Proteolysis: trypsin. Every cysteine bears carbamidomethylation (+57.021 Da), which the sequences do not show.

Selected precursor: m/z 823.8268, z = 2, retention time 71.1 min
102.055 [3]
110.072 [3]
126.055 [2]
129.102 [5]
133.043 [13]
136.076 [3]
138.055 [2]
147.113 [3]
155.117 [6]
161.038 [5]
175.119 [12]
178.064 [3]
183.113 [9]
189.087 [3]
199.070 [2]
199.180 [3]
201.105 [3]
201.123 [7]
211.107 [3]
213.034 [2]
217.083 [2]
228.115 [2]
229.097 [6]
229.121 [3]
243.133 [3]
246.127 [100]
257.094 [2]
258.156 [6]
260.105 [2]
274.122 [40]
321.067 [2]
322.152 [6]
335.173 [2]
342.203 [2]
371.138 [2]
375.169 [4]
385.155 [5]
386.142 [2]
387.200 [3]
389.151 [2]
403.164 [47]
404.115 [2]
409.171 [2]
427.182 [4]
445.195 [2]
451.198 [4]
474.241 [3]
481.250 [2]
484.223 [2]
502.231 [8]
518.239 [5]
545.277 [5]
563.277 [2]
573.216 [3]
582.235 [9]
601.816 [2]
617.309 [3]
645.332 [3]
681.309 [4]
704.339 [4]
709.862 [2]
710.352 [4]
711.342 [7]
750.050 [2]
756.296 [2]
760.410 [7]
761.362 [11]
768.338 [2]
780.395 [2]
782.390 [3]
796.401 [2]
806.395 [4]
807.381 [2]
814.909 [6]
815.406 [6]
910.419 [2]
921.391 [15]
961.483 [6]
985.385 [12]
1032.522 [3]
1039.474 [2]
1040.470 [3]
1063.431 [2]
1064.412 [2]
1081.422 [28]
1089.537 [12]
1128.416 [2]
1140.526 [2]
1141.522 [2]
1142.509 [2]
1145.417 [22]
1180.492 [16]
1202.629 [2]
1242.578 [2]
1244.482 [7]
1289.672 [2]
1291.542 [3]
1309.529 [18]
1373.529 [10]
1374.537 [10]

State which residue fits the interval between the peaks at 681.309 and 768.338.
Here the gap is 87.029, a match for serine (S) with its residue mass of 87.032.

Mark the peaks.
[(175.119, "y1+"), (322.152, "y2+"), (451.198, "y3+"), (582.235, "y4+"), (681.309, "y5+"), (768.338, "y6+"), (985.385, "y8+"), (1145.417, "y9+"), (573.216, "y9++"), (1244.482, "y10+"), (1373.529, "y11+"), (274.122, "b2+"), (403.164, "b3+"), (502.231, "b4+"), (258.156, "y2-CH4SO+"), (387.200, "y3-CH4SO+"), (518.239, "y4-CH4SO+"), (617.309, "y5-CH4SO+"), (704.339, "y6-CH4SO+"), (761.362, "y7-CH4SO+"), (921.391, "y8-CH4SO+"), (1081.422, "y9-CH4SO+"), (1180.492, "y10-CH4SO+"), (1309.529, "y11-CH4SO+"), (385.155, "b3-H2O+"), (484.223, "b4-H2O+"), (133.043, "a1+"), (246.127, "a2+"), (375.169, "a3+"), (474.241, "a4+"), (243.133, "int. IE"), (260.105, "int. VC"), (321.067, "int. CC"), (342.203, "int. IEV"), (371.138, "int. EVC-H2O"), (389.151, "int. EVC"), (102.055, "Imm-E"), (1374.537, "y11+ M+1")]

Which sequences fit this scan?
CIEVCCGSVMEM[Oxidation]R - confident, 99%
Probable second peptide in the scan: EVESIGAHLNAYSTR/2 at m/z 823.91, with b4+ 445.195, y6+ 711.342, y8+ 961.483, y9+ 1032.522, y10+ 1089.537, y11+ 1202.629